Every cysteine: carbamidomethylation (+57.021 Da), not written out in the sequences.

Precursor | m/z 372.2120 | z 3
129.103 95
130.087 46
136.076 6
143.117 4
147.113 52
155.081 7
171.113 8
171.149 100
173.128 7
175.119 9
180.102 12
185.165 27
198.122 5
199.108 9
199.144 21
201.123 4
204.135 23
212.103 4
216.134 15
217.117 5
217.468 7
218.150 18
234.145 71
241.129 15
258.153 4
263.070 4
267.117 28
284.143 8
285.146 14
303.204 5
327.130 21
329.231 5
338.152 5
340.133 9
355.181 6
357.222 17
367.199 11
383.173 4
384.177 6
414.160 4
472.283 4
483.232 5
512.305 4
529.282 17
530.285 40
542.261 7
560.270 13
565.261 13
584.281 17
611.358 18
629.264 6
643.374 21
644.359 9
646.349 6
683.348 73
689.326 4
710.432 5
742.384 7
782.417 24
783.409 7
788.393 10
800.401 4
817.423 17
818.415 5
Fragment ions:
  147.11 y1
  234.15 y2
  560.27 y6
  817.42 y8
  199.14 b2
  129.10 y1-H2O
  130.09 y1-NH3
  216.13 y2-H2O
  217.12 y2-NH3
  542.26 y6-H2O
  800.40 y8-NH3
  171.15 a2
  212.10 internal PGG
  327.13 internal PGGD
  357.22 internal VTR
  414.16 internal PGGDS
Match: VVVTRPGGDSK - 99%
Precursor mass error: -0.0 ppm
Share of listed intensity explained: 47%
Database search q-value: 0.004
Protein's organism: Proteus mirabilis
Residues whose order the peaks leave open: T4-R5, P6-D9

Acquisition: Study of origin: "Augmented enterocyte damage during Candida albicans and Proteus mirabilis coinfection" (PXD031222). The study's record names Candida albicans and Proteus mirabilis HI4320. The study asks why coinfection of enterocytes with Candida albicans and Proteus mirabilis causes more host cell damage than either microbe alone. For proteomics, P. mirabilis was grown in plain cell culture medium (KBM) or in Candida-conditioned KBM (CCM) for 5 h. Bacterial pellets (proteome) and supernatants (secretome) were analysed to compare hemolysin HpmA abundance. Conditions of this sample: strain: HI4320; medium: KBM cell culture medium; treatment: none (unconditioned medium); time: 5 h. The peptides result from digestion with trypsin. The instrument was Q Exactive HF.